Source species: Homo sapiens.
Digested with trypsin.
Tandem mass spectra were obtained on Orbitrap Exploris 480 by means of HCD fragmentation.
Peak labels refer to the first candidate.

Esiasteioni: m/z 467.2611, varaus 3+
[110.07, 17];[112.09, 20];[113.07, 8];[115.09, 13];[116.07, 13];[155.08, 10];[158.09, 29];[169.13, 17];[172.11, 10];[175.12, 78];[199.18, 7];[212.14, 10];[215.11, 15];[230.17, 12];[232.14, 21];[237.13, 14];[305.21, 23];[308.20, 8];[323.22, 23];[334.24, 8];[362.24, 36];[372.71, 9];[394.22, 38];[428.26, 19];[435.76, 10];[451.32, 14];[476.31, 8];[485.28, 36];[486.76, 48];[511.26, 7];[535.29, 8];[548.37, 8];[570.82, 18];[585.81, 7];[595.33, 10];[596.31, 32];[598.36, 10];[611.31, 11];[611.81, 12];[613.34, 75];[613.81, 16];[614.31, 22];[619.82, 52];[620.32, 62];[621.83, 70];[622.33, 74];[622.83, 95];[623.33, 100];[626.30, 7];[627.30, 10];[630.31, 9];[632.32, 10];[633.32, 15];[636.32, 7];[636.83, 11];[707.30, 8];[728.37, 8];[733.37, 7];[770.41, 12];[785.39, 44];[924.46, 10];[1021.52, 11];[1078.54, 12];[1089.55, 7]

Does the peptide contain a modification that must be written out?
Yes, modified as follows: a TMTpro tag on the N-terminus.

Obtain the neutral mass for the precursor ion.
Neutral mass = 3 × (m/z − 1.00728) = 1398.761 Da.

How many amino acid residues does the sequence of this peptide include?
Number of residues: 11.

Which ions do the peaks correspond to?
y1 (175.12), y2 (232.14), y4 (428.26), y5 (485.28), y6 (613.34), y7 (728.37), y8 (785.39), b1 (362.24), b3²⁺ (308.20), b5²⁺ (394.22), b7²⁺ (486.76), b8²⁺ (535.29), y1-NH3 (158.09), y2-NH3 (215.11), y6-NH3 (596.31), y9-NH3 (924.46), y10-NH3 (1021.52), y10-NH3²⁺ (511.26), b3-NH3 (598.36), b5-NH3 (770.41), a1 (334.24), Imm-R-NH3 (112.09), intact tag (305.21)

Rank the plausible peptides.
* (+304.21)-GPRGDQGPVGR (0.99)

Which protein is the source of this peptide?
Collagen alpha-2(I) chain (COL1A2, P08123), residues 820 to 830.

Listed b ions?
b1, b3, b5, b7 and b8.